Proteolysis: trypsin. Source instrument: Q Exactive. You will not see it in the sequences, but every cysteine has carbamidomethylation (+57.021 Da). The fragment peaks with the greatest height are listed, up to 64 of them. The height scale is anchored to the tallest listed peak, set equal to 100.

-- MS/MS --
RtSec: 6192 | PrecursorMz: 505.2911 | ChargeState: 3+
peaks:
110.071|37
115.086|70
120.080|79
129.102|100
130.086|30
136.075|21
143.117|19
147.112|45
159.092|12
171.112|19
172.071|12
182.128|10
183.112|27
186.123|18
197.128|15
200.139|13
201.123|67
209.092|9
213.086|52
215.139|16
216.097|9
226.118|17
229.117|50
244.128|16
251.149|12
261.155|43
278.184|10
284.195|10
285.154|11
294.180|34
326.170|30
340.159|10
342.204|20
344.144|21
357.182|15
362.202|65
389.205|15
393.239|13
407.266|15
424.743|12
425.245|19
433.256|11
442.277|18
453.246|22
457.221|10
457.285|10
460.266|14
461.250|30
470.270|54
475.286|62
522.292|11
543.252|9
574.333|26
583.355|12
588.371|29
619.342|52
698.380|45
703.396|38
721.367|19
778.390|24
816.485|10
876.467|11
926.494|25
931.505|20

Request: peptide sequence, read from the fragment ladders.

The precursor sits at m/z 505.2911 with charge 3+, so the neutral mass is 1512.851 Da.

Starting from water plus a proton (19.018), the y series reads from the C-terminus:
y1 147.112: +128.094 = K
y2 261.155: +114.043 = N
y3 362.202: +101.047 = T
y4 475.286: +113.084 = L/I
y5 588.371: +113.085 = L/I
y6 703.396: +115.025 = D
y7 816.485: +113.089 = L/I
y8 931.505: +115.020 = D
From the last y ion to the whole peptide (MH+): 582.35 = residues not identified by this step

Reading the b ions from the N-terminus, with a proton (1.007) as the start:
b2 186.123: +185.116 = a gap consistent with G + K
b? 470.270: +284.147 = a gap consistent with F + H, or Q + R
b? 583.355: +113.085 = L/I
b? 698.380: +115.025 = D
b? 926.494: +228.114 = a gap consistent with D + L/I, or E + V

That gives {185.116}{284.147}LDLDLLTNK; these steps do not settle the rest. Mass does not tell L from I, so L stands for either.

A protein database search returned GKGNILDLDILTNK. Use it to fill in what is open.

185.116 = GK (calculated 185.116)
284.147 = GNI (calculated 284.148)
Its calculated mass is 1512.851 Da, and the precursor gives 1512.851.

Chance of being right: 0.99
Annotated peaks: 129.10 -> y1-H2O | 130.09 -> y1-NH3 | 147.11 -> y1 | 186.12 -> b2 | 226.12 -> b3-NH3 | 244.13 -> y2-NH3 | 261.16 -> y2 | 285.15 -> internal GNI | 340.16 -> b4-NH3 | 342.20 -> internal ILD | 344.14 -> internal DLD | 362.20 -> y3 | 442.28 -> a5 | 453.25 -> b5-NH3 | 470.27 -> b5 | 475.29 -> y4 | 583.36 -> b6 | 588.37 -> y5 | 698.38 -> b7 | 703.40 -> y6 | 816.49 -> y7 | 926.49 -> b9 | 931.51 -> y8